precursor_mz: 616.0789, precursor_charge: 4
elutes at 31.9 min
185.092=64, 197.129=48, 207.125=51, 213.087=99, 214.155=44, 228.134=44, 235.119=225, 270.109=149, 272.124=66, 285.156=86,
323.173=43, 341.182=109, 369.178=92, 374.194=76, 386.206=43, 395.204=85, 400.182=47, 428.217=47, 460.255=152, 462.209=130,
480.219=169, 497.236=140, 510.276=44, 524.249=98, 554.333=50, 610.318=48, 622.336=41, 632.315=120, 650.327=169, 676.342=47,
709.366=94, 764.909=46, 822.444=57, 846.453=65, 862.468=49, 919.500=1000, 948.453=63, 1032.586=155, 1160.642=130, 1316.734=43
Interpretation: GIPHSASPVSPDGVQIPLK(cam)EYGR
Posterior probability: 90%
PTMs: carbamidomethylation on K19 | Calculated mass: 2460.2761 Da | Precursor error: +4.2 ppm | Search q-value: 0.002 | From protein: Inactive rhomboid protein 2 (RHBDF2, Q6PJF5) | Protein positions: 319-341 | Taxon: Homo sapiens | Residues whose order the peaks leave open: G1-S7, P11-D12, G13-V14, Y21-R23
Fragment matches:
* 395.20 = y3
* 524.25 = y4
* 709.37 = y5
* 822.44 = y6
* 919.50 = y7
* 460.26 = y7++
* 1032.59 = y8
* 1160.64 = y9
* 1316.73 = y11
* 764.91 = y13++
* 510.28 = y13+++
* 650.33 = b7
* 374.19 = b8++
* 846.45 = b9
* 632.32 = b7-H2O
* 622.34 = a7
* 185.09 = internal SP
* 197.13 = internal PV
* 207.13 = internal PH-CO
* 213.09 = internal PD
* 228.13 = internal VQ
* 235.12 = internal PH
* 270.11 = internal PDG
* 272.12 = internal DGV
* 285.16 = internal GVQ
* 369.18 = internal PDGV
* 400.18 = internal DGVQ
* 480.22 = internal PHSAS
* 497.24 = internal PDGVQ
* 610.32 = internal PDGVQI

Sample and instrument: Protein cleavage by trypsin. Fragment spectra were generated by HCD and measured on Q Exactive.